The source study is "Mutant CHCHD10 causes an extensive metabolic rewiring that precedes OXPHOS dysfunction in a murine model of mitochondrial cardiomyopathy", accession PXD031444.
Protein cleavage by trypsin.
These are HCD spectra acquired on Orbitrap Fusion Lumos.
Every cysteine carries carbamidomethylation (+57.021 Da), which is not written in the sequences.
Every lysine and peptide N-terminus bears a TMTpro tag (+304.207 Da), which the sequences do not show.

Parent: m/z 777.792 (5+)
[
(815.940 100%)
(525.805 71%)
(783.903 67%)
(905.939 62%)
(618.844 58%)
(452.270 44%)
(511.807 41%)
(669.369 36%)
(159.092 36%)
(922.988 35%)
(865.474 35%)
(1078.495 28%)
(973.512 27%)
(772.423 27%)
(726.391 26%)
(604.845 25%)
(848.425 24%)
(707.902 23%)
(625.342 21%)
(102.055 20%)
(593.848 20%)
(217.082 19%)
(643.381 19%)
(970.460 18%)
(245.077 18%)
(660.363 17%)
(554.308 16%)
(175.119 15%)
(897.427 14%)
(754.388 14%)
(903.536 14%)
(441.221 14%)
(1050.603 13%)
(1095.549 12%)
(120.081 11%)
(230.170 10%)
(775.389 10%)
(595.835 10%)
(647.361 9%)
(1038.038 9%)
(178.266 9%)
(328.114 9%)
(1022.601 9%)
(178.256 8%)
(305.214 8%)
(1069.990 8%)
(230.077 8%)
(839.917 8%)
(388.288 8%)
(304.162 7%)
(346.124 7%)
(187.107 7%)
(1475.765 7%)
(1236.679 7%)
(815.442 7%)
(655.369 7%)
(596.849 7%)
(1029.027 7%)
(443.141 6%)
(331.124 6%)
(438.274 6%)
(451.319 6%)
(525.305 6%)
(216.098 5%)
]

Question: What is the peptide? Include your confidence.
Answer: RGTGINFWTNDEDETDVSEEVKEALHER
Confidence in the match: 0.99

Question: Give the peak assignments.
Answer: 102.055 imm E | 120.081 imm F | 159.092 imm W | 175.119 y1 | 187.107 int. VS | 216.098 int. TN | 217.082 int. TD | 230.077 int. ND | 245.077 int. DE | 304.162 y2 | 305.214 tag ion | 328.114 int. DET-H2O | 331.124 int. TND | 346.124 int. DET | 441.221 y3 | 452.270 b6²⁺ | 525.805 b7²⁺ | 554.308 y4 | 593.848 y7²⁺ | 618.844 b8²⁺ | 625.342 y5 | 643.381 y8²⁺ | 660.363 b9-H2O²⁺ | 669.369 b9²⁺ | 707.902 y9²⁺ | 726.391 b10²⁺ | 754.388 y6 | 772.423 y10²⁺ | 775.389 b11-NH3²⁺ | 783.903 b11²⁺ | 815.940 y11²⁺ | 839.917 b12-NH3²⁺ | 848.425 b12²⁺ | 865.474 y12²⁺ | 897.427 b13-NH3²⁺ | 903.536 b6 | 905.939 b13²⁺ | 922.988 y13²⁺ | 970.460 b14²⁺ | 973.512 y14²⁺ | 1022.601 a7 | 1029.027 y15-H2O²⁺ | 1038.038 y15²⁺ | 1050.603 b7 | 1069.990 b16-NH3²⁺ | 1078.495 b16²⁺ | 1095.549 y16²⁺ | 1236.679 b8

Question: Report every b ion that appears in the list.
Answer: b6, b7, b8, b9, b10, b11, b12, b13, b14 and b16.

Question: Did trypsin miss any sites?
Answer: Count: 2. Location: after R1 and K22.

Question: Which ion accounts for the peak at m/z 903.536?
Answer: The identity of the m/z 903.536 peak is b6: the first 6 residues (RGTGIN), charge 1+.

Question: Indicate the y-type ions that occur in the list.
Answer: y1, y2, y3, y4, y5, y6, y7, y8, y9, y10, y11, y12, y13, y14, y15 and y16.